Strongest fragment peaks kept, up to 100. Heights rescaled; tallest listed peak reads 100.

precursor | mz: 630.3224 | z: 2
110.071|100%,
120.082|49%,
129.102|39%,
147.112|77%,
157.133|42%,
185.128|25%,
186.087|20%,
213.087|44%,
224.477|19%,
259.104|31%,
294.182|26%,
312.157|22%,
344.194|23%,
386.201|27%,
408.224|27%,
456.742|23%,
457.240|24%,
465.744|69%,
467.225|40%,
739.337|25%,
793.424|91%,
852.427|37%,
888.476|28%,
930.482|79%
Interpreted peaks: {"110.071": "immonium H", "120.082": "immonium F", "129.102": "y1-H2O", "147.112": "y1", "213.087": "b2-H2O", "294.182": "y2", "312.157": "b3-H2O", "386.201": "int TGNI", "408.224": "y3", "456.742": "y8-H2O++", "457.240": "y8-H2O++ isotope", "465.744": "y8++", "467.225": "b4", "739.337": "b7", "793.424": "y7", "852.427": "b8", "930.482": "y8"}
Shortlist:
- [+42.0106]-TSVHTGNINFK | 0.99
Molecular formula: C55H86N16O18; Calculated mass: 1258.6306 Da; Precursor error: -0.3 ppm; Explained intensity: 81%; Organism: Canis lupus; Measured neutral mass: 1258.630 Da

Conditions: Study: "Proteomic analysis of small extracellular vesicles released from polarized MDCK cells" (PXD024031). Taxon: Canis lupus familiaris. Experimental condition: strain: MDCK; material: small extracellular vesicles (100,000 g pellet) from conditioned medium; medium: culture medium without fetal bovine serum. Cleavage enzyme: trypsin. Acquisition instrument: Q Exactive.